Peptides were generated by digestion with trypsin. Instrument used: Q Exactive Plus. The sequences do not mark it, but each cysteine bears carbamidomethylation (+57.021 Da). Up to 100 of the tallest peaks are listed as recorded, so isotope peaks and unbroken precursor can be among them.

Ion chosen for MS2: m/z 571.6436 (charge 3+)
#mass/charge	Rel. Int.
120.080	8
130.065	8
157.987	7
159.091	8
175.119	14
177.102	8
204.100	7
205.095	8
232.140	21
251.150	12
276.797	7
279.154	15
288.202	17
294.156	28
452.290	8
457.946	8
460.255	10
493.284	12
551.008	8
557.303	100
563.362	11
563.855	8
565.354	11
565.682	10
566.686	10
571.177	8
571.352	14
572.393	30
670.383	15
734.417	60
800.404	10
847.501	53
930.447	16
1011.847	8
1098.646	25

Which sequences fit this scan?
{"GFGQPQLAMILPLDGR": 0.99}

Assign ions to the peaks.
557.30 y5
1098.65 y10
232.14 y2
930.45 b9
670.38 y6
279.15 y5(2+)
175.12 y1
493.28 y9(2+)
460.26 y4
177.10 a2
120.08 F immonium
205.10 b2

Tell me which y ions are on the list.
y1, y2, y4, y5, y6, y9 and y10.

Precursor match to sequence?
m/z calculated: 571.6433. Resulting error: +0.6 ppm.

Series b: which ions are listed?
b2 and b9.

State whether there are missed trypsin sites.
Count: 0.